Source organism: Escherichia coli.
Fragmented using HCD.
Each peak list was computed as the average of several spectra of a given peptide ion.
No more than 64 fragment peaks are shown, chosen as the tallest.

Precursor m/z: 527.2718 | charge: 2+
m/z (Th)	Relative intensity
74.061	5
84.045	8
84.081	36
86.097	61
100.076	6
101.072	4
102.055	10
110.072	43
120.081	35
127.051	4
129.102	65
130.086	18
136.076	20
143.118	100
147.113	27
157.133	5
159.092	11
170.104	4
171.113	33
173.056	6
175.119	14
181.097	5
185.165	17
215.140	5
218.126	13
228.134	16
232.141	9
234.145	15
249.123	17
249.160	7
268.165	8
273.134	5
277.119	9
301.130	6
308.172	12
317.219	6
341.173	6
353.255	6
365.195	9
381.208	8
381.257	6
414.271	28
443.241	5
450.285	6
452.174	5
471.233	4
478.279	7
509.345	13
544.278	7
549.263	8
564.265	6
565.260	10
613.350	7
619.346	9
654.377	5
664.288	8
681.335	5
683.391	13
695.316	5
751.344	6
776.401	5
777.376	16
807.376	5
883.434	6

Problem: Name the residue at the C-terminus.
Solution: K (lysine).

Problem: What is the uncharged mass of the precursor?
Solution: By the relation M = (m/z − 1.00728) × 2, M is 1052.529 Da.

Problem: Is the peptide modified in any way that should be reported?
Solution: Yes. Modification(s): dioxidation on Y6.

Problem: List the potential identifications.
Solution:
  AVGLHY(+31.99)FSK (prob. 0.99)

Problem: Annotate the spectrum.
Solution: 143.118 = a2 | 129.102 = y1-H2O | 86.097 = immonium L/I | 110.072 = immonium H | 84.081 = immonium K-NH3 | 120.081 = immonium F | 171.113 = b2 | 147.113 = y1 | 136.076 = immonium Y | 130.086 = y1-NH3 | 228.134 = b3 | 234.145 = y2 | 308.172 = GLH internal | 478.279 = b5 | 450.285 = a5 | 883.434 = y7 | 695.316 = y5-H2O

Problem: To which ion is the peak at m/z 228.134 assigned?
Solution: Ion b3 is the peak at m/z 228.134: the first 3 residues (AVG), charge 1+.

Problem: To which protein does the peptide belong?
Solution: Outer membrane porin F (ompF, P02931), residues 39 to 47.

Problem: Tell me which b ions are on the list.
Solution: b2, b3 and b5.